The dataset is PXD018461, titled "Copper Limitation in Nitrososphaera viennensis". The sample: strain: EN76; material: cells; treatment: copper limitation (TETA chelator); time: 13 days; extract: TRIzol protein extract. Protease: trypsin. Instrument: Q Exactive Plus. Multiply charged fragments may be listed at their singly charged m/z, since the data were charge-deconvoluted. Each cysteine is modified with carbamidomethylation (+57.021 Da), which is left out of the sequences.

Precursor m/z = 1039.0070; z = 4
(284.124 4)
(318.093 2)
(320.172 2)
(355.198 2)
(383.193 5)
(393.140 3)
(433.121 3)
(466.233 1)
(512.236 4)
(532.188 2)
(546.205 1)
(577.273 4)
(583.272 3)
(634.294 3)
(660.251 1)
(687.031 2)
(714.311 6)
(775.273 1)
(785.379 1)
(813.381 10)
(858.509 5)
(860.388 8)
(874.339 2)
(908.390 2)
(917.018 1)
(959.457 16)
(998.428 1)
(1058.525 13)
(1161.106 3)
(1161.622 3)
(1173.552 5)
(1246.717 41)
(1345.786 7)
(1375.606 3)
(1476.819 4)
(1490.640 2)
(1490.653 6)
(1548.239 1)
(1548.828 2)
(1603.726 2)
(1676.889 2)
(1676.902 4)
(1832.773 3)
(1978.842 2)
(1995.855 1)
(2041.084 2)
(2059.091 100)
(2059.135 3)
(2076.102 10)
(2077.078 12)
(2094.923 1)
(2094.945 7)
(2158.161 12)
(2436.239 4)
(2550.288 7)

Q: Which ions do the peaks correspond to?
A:
- 858.51: y8
- 1246.72: y11 +PYK
- 1345.79: y12 +V
- 1476.82: y13 +M
- 1676.90: y15 +EA
- 2059.09: y19
- 687.03: y19³⁺
- 2158.16: y20 +V
- 1161.11: y21²⁺ +Y
- 2436.24: y22 +D
- 2550.29: y23 +N
- 1548.24: y28²⁺
- 320.17: b2 +YR
- 577.27: b4 +QE
- 634.29: b5 +G
- 860.39: b7 +PE
- 959.46: b8 +V
- 1058.53: b9 +V
- 1173.55: b10 +D
- 1375.61: b12 +SD
- 1490.64: b13 +D
- 1603.73: b14 +L
- 1832.77: b16 +ND
- 1995.86: b17 +Y
- 998.43: b17²⁺
- 2094.92: b18 +V
- 2041.08: y19-H2O
- 714.31: b6-NH3
- 908.39: b16-NH3²⁺
- 1978.84: b17-NH3
- 284.12: int. EGP
- 318.09: int. DSD
- 383.19: int. GPEV
- 393.14: int. NDY
- 433.12: int. DSDD
- 512.24: int. PEGVE
- 583.27: int. PEGVEA

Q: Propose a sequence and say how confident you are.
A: YRQEGPEVVDSDDLNDYVPEGVEAMVPYKGSVVEIVR
Estimated probability: 99%

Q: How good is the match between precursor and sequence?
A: m/z calculated: 1039.0072. Resulting error: -0.2 ppm.

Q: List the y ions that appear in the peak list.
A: y8, y11, y12, y13, y15, y19, y20, y21, y22, y23 and y28.

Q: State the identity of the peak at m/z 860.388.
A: The peak at m/z 860.388 belongs to b7, i.e. the first 7 residues (YRQEGPE), charge 1+.

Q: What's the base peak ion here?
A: m/z: 2059.091 | Ion: y19 | Description: the last 19 residues (PEGVEAMVPYKGSVVEIVR), charge 1+